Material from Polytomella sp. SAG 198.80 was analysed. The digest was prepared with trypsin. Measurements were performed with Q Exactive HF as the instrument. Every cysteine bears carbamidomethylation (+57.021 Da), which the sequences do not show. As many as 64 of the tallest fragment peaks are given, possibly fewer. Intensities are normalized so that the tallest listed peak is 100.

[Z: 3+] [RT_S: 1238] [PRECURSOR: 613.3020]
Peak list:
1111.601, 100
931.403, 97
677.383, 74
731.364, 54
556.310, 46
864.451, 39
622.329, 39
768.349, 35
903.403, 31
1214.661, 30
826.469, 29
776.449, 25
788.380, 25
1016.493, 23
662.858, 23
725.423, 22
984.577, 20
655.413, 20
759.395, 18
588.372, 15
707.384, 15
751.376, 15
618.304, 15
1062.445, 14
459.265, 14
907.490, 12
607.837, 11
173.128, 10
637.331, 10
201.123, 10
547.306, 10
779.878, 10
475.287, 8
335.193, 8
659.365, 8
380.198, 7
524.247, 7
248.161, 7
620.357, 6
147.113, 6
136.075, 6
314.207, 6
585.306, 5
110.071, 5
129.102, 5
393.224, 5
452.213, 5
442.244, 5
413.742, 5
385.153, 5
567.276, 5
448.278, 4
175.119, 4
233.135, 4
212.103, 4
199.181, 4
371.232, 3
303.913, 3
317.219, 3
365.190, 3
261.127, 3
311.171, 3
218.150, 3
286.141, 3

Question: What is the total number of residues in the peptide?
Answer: The peptide has 18 residues.

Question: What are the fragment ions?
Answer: 147.113 y1; 335.193 y3; 448.278 y4; 620.357 y6; 677.383 y7; 776.449 y8; 907.490 y9; 393.224 b4; 768.349 b8; 931.403 b9; 1062.445 b10; 659.365 y7-H2O; 129.102 a2; 110.071 imm H; 136.075 imm Y

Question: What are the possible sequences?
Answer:
1. GVVHCTGGYMVGTALTSK (0.99)
Further peaks fit a co-eluting peptide: SLLLAQTEGSGKPAAVVAK (3+, m/z 614.02): 201.123 b2; 218.150 y2; 314.207 b3; 317.219 y3; 655.413 y7; 984.577 y11